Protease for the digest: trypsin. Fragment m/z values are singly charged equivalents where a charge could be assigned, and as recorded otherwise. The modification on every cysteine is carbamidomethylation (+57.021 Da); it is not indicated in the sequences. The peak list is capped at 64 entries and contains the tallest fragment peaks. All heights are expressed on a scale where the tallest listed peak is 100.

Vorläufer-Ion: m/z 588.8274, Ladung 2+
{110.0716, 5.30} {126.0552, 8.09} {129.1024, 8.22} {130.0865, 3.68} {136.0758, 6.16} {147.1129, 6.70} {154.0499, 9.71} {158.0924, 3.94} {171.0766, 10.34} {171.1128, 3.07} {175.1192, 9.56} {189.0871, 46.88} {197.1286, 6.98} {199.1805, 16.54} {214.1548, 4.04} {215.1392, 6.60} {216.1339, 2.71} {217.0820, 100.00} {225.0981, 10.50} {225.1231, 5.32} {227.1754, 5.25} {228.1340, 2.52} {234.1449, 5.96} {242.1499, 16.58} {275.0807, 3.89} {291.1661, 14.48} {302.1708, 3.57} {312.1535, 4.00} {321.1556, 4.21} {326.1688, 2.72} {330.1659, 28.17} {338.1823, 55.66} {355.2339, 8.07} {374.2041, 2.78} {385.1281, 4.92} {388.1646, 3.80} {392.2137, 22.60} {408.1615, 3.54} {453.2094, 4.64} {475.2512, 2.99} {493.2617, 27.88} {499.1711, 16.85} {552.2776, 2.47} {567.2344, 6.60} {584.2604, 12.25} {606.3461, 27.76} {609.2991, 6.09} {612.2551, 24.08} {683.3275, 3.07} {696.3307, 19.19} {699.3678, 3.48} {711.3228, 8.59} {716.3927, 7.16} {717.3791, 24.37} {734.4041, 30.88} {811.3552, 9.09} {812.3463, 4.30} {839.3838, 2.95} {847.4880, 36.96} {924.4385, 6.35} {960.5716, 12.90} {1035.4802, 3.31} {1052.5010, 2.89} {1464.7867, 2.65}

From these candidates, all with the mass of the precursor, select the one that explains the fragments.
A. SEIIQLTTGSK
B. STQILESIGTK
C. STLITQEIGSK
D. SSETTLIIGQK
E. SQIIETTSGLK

Choice A (SEIIQLTTGSK). Matching b and y ions: 11 for A, 2 for B, 5 for C, 1 for D and 2 for E.

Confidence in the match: firm
Peaks accounted for: 217.0820 [b2] | 189.0871 [a2] | 847.4880 [y8] | 734.4041 [y7] | 330.1659 [b3] | 493.2617 [y5] | 606.3461 [y6] | 717.3791 [y7-NH3] | 392.2137 [y4] | 242.1499 [int(IQ)] | 199.1805 [int(II-CO)] | 291.1661 [y3] | 960.5716 [y9] | 129.1024 [y1-H2O] | 355.2339 [int(IIQ)] | 716.3927 [y7-H2O] | 197.1286 [int(LT-H2O)] | 147.1129 [y1] | 215.1392 [int(LT)] | 234.1449 [y2] | 227.1754 [int(II)] | 214.1548 [int(IQ-CO)] | 312.1535 [b3-H2O] | 130.0865 [y1-NH3] | 302.1708 [a3] | 475.2512 [y5-H2O] | 374.2041 [y4-H2O] | 216.1339 [y2-H2O]